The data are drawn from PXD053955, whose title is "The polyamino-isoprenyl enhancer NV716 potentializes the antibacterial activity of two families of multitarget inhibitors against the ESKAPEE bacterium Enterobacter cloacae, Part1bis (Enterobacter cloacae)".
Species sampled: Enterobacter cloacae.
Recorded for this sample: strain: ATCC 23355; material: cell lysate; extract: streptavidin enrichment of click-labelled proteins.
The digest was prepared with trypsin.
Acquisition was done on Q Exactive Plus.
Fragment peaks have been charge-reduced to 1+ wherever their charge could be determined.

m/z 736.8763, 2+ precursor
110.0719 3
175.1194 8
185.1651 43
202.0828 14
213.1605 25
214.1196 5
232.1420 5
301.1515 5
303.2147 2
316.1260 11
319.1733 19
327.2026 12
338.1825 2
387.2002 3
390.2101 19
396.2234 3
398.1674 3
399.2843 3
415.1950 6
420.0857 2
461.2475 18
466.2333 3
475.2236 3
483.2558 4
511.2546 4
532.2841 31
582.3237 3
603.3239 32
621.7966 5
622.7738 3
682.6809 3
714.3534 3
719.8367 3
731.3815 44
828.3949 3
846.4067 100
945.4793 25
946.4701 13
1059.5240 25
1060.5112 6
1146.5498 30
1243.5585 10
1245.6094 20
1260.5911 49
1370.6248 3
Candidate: LVNSNVDQAAAASGR
Conf.: 99%
Formula: C59H101N21O23
Bond coverage: 13 of 14
Protein: Protein translocase subunit SecD (secD, A0A7H8UL54)
Taxon: Enterobacter cloacae
Order not shown by the fragments: L1-V2
Assigned peaks:
175.1194 → y1
185.1651 → a2
202.0828 → int. NS
213.1605 → b2
214.1196 → int. VN
232.1420 → y2
301.1515 → int. VNS
316.1260 → int. NSN
319.1733 → y3
327.2026 → b3
390.2101 → y4
396.2234 → b4-H2O
415.1950 → y9-NH3++
461.2475 → y5
511.2546 → b5-NH3
532.2841 → y6
603.3239 → y7
621.7966 → y13-H2O++
714.3534 → y8-NH3
731.3815 → y8
828.3949 → y9-H2O
846.4067 → y9
945.4793 → y10
1059.5240 → y11
1146.5498 → y12
1243.5585 → y13-NH3
1260.5911 → y13